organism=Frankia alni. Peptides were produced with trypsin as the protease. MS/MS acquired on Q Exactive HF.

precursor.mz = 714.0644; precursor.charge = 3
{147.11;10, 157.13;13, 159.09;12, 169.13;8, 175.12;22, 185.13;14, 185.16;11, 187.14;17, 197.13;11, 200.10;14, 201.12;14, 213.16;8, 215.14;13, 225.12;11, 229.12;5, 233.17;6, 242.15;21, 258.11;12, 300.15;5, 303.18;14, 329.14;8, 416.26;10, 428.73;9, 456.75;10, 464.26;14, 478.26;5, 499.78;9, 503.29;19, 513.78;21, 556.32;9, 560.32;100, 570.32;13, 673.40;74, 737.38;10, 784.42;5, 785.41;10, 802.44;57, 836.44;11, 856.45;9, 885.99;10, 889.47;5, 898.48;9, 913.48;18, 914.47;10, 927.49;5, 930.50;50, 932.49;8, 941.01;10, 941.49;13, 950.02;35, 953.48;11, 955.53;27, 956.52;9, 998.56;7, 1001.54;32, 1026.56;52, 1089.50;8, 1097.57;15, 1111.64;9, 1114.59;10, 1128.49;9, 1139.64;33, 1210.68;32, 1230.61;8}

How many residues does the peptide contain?
Residues: 20.

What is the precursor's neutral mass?
The calculation (m/z − 1.00728) × 3 returns 2139.171 Da.

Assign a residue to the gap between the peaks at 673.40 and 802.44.
Between the peaks lies a gap of 129.04, matching glutamate (E), for which the residue mass is 129.04.

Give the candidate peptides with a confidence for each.
LQETDRLVALAQELGSLGAR
Conf.: 99%

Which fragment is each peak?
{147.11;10 ?, 157.13;13 AL-CO internal, 159.09;12 ?, 169.13;8 ?, 175.12;22 y1, 185.13;14 AL internal, 185.16;11 LV-CO internal, 187.14;17 ?, 197.13;11 ?, 200.10;14 AQ internal, 201.12;14 SL internal, 213.16;8 LV internal, 215.14;13 ?, 225.12;11 b2-NH3, 229.12;5 ?, 233.17;6 ?, 242.15;21 b2, 258.11;12 QE internal, 300.15;5 ELG internal, 303.18;14 y3, 329.14;8 AQE internal, 416.26;10 y4, 428.73;9 b7++, 456.75;10 y9-H2O++, 464.26;14 ?, 478.26;5 b8++, 499.78;9 ?, 503.29;19 y5, 513.78;21 b9++, 556.32;9 ?, 560.32;100 y6, 570.32;13 b10++, 673.40;74 y7, 737.38;10 ?, 784.42;5 ?, 785.41;10 y8-NH3, 802.44;57 y8, 836.44;11 ?, 856.45;9 b7, 885.99;10 ?, 889.47;5 ?, 898.48;9 ?, 913.48;18 y9-NH3, 914.47;10 ?, 927.49;5 ?, 930.50;50 y9, 932.49;8 ?, 941.01;10 y18-H2O++, 941.49;13 y18-NH3++, 950.02;35 y18++, 953.48;11 ?, 955.53;27 b8, 956.52;9 ?, 998.56;7 a9, 1001.54;32 y10, 1026.56;52 b9, 1089.50;8 ?, 1097.57;15 ?, 1111.64;9 a10, 1114.59;10 ?, 1128.49;9 ?, 1139.64;33 b10, 1210.68;32 b11, 1230.61;8 ?}

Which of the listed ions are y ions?
y1, y3, y4, y5, y6, y7, y8, y9, y10 and y18.

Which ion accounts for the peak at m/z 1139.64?
What appears at m/z 1139.64 is b10, namely the first 10 residues (LQETDRLVAL), charge 1+.